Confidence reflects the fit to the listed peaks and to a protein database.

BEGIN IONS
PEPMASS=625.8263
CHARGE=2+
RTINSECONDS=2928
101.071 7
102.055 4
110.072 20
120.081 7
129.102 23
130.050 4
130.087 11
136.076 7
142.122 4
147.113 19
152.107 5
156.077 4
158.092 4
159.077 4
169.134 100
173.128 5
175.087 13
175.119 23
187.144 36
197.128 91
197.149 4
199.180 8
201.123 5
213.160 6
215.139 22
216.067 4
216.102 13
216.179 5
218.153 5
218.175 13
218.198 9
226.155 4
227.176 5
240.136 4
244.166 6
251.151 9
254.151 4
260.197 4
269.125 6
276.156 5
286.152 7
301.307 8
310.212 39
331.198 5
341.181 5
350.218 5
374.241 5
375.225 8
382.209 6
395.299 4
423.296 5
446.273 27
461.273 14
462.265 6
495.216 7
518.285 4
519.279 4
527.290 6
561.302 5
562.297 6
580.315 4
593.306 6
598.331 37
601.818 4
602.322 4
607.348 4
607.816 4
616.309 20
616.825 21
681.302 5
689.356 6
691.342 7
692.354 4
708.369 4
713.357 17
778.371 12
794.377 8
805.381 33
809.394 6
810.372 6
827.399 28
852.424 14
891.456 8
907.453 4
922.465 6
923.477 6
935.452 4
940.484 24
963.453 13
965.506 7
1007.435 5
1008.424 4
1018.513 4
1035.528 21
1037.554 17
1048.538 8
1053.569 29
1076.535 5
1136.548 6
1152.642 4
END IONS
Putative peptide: [Acetyl]-SRIYQDSALR (prob. 0.99)
Modifications: acetylation on the N-terminus
Formula: C53H87N17O18
Calculated mass: 1249.6415 Da
Precursor mass error: -2.8 ppm
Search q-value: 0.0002
Fragment annotation:
805.381 b6
446.273 y4
175.119 y1
616.825 precursor-H2O++
852.424 y7
963.453 b8
1048.538 a9
965.506 y8
101.071 imm(Q)
136.076 imm(Y)
286.152 b2
562.297 b4
382.209 b3-NH3
689.356 y6
269.125 b2-NH3
1076.535 b9
561.302 y5
102.055 a1
130.050 b1
158.092 y1-NH3

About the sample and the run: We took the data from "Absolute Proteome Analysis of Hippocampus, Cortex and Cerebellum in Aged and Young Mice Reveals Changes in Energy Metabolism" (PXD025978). The sample originates from Mus musculus. Conditions of this sample: strain: C57BL/10J; extract: SDS lysate, MED FASP LysC and trypsin digest. Proteins were digested with trypsin. Spectra were acquired by HCD fragmentation; the instrument was Q Exactive HF.